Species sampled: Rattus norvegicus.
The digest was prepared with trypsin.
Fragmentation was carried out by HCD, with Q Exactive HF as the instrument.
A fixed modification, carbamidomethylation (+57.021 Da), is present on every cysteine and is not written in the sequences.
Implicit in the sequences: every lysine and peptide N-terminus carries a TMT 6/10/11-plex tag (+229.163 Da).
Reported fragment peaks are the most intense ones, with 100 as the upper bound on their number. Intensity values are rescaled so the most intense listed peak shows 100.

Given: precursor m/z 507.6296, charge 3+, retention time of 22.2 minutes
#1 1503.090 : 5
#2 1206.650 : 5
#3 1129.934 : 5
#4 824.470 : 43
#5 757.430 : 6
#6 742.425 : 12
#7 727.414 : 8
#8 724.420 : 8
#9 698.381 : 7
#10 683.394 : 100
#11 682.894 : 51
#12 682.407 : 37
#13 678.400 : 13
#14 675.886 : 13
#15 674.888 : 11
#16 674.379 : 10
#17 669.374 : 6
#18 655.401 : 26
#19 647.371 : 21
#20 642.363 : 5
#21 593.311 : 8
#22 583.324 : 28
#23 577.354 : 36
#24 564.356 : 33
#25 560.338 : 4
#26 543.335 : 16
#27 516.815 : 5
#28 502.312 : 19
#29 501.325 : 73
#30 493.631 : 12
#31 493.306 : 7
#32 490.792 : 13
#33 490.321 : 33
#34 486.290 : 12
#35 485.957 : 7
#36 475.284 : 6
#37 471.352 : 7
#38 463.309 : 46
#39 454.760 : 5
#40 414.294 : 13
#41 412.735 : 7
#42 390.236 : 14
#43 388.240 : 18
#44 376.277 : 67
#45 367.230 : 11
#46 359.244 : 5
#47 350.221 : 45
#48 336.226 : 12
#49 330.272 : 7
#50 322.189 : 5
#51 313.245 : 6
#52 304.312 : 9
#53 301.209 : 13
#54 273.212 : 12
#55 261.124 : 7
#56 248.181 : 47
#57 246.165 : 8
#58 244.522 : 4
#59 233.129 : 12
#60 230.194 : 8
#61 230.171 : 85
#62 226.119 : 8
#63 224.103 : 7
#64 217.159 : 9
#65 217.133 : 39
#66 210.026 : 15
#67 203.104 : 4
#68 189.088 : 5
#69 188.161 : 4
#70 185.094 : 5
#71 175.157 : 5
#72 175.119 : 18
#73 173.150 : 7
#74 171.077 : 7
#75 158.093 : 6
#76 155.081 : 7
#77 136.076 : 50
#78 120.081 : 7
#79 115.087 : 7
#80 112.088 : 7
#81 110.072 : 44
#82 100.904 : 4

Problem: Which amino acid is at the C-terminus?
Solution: Lysine (K).

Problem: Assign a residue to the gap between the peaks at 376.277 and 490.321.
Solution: A gap of 114.044 fits asparagine (N), residue mass 114.043.

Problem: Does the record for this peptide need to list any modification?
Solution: No, none to report.

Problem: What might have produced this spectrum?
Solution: SALPGSTTSNK
Chance of being right: 0.98
Lower-ranked matches: none close

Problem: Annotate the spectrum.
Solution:
mz,ion
230.171,whole tag
376.277,y(1)
388.240,b(2)
490.321,y(2)
501.325,b(3)
577.354,y(3)
655.401,b(5)
678.400,y(4)
724.420,b(6)-H2O
742.425,b(6)

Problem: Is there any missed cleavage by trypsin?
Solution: It has none.

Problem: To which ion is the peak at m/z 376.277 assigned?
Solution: m/z 376.277 = y(1); the last residue (K), charge 1+.

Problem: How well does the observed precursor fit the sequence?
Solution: Calculation gives m/z 507.6277, hence an error of +3.8 ppm.

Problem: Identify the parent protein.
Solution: Trinucleotide repeat containing adaptor 6B (Tnrc6b, A0A0G2K6R0), residues 265 to 275 (not unique: other genes encoding it, 1).